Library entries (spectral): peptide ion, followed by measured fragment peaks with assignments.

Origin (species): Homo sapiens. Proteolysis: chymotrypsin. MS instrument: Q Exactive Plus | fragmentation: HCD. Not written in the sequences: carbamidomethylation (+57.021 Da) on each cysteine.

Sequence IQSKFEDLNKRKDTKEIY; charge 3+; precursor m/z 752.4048
  (110.071 82)
  (112.005 73)
  (129.102 316)
  (131.118 380)
  (156.077 101)
  (165.055 73)
  (178.054 85)
  (182.081 185) [y(1)]
  (210.025 140)
  (215.140 95)
  (216.135 115)
  (225.124 183) [b(2)-NH3]
  (242.150 574) [b(2)]
  (295.166 141) [y(2)]
  (329.183 89) [b(3)]
  (611.336 83)
  (611.668 131)
  (613.865 114)
  (630.828 82)
  (642.675 85)
  (648.346 181)
  (648.681 270)
  (653.357 152) [y(5)]
  (654.353 323)
  (672.021 186) [y(16)+++]
  (680.364 166) [b(11)++]
  (682.718 187)
  (686.048 119)
  (686.377 178)
  (688.375 147)
  (692.047 938)
  (698.053 110)
  (704.400 252) [y(11)++]
  (708.712 283)
  (709.038 355)
  (714.710 111) [y(17)+++]
  (715.033 149)
  (734.388 100)
  (735.899 71) [b(12)-NH3++]
  (740.721 155)
  (743.399 154)
  (743.883 97)
  (746.401 154) [parent-H2O+++]
  (746.735 236) [parent-NH3+++]
  (784.916 90)
  (795.930 128)
  (801.929 123) [b(13)++]
  (809.433 203)
  (826.427 101) [y(13)++]
  (848.410 135) [b(7)]
  (851.450 111)
  (860.454 216)
  (873.478 89)
  (877.483 80)
  (891.457 75) [y(14)-NH3++]
  (899.971 362) [y(14)++]
  (916.503 161) [b(15)++]
  (916.997 674)
  (964.020 197) [y(15)++]
  (972.015 102) [b(16)-H2O++]
  (972.509 188) [b(16)-NH3++]
  (981.029 205) [b(16)++]
  (998.525 160) [y(16)-H2O++]
  (1007.534 999) [y(16)++]
Posterior probability: 0.99

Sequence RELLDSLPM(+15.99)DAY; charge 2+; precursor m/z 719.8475
  (110.072 17)
  (120.081 61)
  (129.102 48)
  (136.076 76) [immonium Y]
  (153.102 16)
  (159.076 29) [int(DA-CO)]
  (165.055 33)
  (166.086 14)
  (181.097 28)
  (182.081 124) [y(1)]
  (187.071 34) [int(DA)]
  (207.113 22)
  (217.081 11)
  (245.095 190) [int(PM(+15.99))]
  (253.118 43) [y(2)]
  (263.069 27) [int(M(+15.99)D)]
  (279.134 38)
  (286.151 13) [b(2)]
  (288.138 23)
  (296.124 52)
  (332.128 13)
  (334.107 33) [int(M(+15.99)DA)]
  (360.122 672) [int(PM(+15.99)D)]
  (362.101 23)
  (367.161 41)
  (399.235 24) [b(3)]
  (403.165 50)
  (431.159 245) [int(PM(+15.99)DA)]
  (449.170 36)
  (462.761 11) [b(8)++]
  (473.203 13) [int(LPM(+15.99)D)]
  (484.325 20) [a(4)]
  (512.319 57) [b(4)]
  (515.181 12) [y(4)]
  (530.222 18)
  (548.234 84) [y(5)-CH4SO]
  (561.791 16)
  (583.315 34)
  (588.311 12)
  (594.222 36) [y(5)-H2O]
  (597.312 38)
  (612.234 325) [y(5)]
  (615.313 46)
  (627.346 170) [b(5)]
  (629.311 18) [b(11)++]
  (691.310 10)
  (696.369 51) [b(6)-H2O]
  (697.363 13)
  (714.378 179) [b(6)]
  (725.310 11)
  (769.455 10)
  (781.456 18)
  (782.444 16)
  (797.452 41)
  (799.467 384) [a(7)]
  (809.452 103) [b(7)-H2O]
  (827.461 999) [b(7)]
  (979.556 22)
  (1007.552 22) [b(9)-CH4SO]
  (1071.553 52) [b(9)]
  (1122.580 32) [b(10)-CH4SO]
  (1186.575 53) [b(10)]
  (1193.619 13) [b(11)-CH4SO]
  (1257.616 25) [b(11)]
Posterior probability: 0.99

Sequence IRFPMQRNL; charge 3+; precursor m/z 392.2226
  (101.071 33) [immonium Q]
  (104.053 57) [immonium M]
  (106.050 44)
  (110.071 43)
  (112.087 27) [immonium R-NH3]
  (115.087 31)
  (120.081 457) [immonium F]
  (129.103 116)
  (132.102 96) [y(1)]
  (134.993 42)
  (136.076 34)
  (136.989 36)
  (143.118 90)
  (149.023 65)
  (160.042 32)
  (166.086 77)
  (171.112 26)
  (173.129 90)
  (182.027 72)
  (201.124 35)
  (209.134 94) [b(3)++]
  (210.025 84)
  (212.021 73)
  (226.118 132)
  (243.663 321)
  (253.166 208) [b(2)-NH3]
  (257.660 89) [b(4)++]
  (268.140 69)
  (270.192 275) [b(2)]
  (285.184 78)
  (289.161 34)
  (292.199 53)
  (332.170 58)
  (332.851 28)
  (339.204 76)
  (379.702 26) [y(6)++]
  (389.266 154) [a(3)]
  (399.209 28) [int(QRN)]
  (400.193 107)
  (402.246 155) [y(3)]
  (408.198 29)
  (417.262 999) [b(3)]
  (429.223 82)
  (465.260 70) [b(7)++]
  (466.232 39)
  (486.780 40)
  (508.287 46)
  (508.782 27)
  (512.293 45) [y(4)-H2O]
  (513.278 231) [y(4)-NH3]
  (514.270 48)
  (522.282 250) [b(8)++]
  (522.776 285) [y(8)-NH3++]
  (530.305 796) [y(4)]
  (531.298 253)
  (531.785 65)
  (532.312 44)
  (557.357 49)
  (582.289 37)
  (583.393 50)
  (617.351 41)
  (644.318 32) [y(5)-NH3]
  (645.352 85) [b(5)]
  (661.345 135) [y(5)]
Posterior probability: 0.99